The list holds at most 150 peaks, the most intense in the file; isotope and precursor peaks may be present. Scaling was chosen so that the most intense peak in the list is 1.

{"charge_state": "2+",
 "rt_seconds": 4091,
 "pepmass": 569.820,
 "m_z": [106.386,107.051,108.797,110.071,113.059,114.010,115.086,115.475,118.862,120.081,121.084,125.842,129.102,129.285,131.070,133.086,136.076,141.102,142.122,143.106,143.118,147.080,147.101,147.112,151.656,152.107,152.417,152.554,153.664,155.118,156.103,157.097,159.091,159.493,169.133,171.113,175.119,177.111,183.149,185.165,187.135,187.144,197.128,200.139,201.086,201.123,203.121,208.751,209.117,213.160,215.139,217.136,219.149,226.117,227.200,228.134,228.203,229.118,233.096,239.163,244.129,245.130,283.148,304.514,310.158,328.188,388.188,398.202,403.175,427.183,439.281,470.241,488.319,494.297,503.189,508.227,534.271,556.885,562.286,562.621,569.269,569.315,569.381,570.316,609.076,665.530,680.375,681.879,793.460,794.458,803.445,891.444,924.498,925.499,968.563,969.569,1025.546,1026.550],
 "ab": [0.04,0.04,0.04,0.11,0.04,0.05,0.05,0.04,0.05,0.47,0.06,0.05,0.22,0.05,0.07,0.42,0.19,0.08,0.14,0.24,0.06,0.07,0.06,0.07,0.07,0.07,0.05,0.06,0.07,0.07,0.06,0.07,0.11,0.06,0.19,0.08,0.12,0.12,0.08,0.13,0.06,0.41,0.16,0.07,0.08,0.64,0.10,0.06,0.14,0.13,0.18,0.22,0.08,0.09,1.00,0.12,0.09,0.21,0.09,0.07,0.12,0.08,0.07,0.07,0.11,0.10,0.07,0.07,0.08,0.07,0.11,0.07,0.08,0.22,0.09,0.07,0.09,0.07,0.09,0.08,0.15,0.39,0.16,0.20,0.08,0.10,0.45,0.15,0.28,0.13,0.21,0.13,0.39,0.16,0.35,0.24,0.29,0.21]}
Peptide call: ITMLWSFIK
How sure: confident
Also possible: none
PTMs: none
Monoisotopic mass: 1137.6256 Da
Share of listed intensity explained: 28%
Backbone bonds with an ion: 6 of 8
From protein: ATP-dependent RNA helicase (cg5800, Q9VX34)
Residues: 320-328
Taxon: Drosophila melanogaster
Measured neutral mass: 1137.625 Da
Stretches of unproven order: S6-I8
Fragment matches:
F immonium 120.081
F immonium+i 121.084
y1-H2O 129.102
y1 147.112
W immonium 159.091
a2 187.144
b2-H2O 197.128
b2 215.139
y4 494.297
internal-LWSF 534.271
y5 680.375
y6 793.460
y6+i 794.458
y7 924.498
y7+i 925.499
y8 1025.546
y8+i 1026.550

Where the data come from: Sample source (organism): Drosophila melanogaster. The peptides come from proteins digested with trypsin. Recorded with HCD fragmentation (instrument: Orbitrap Eclipse).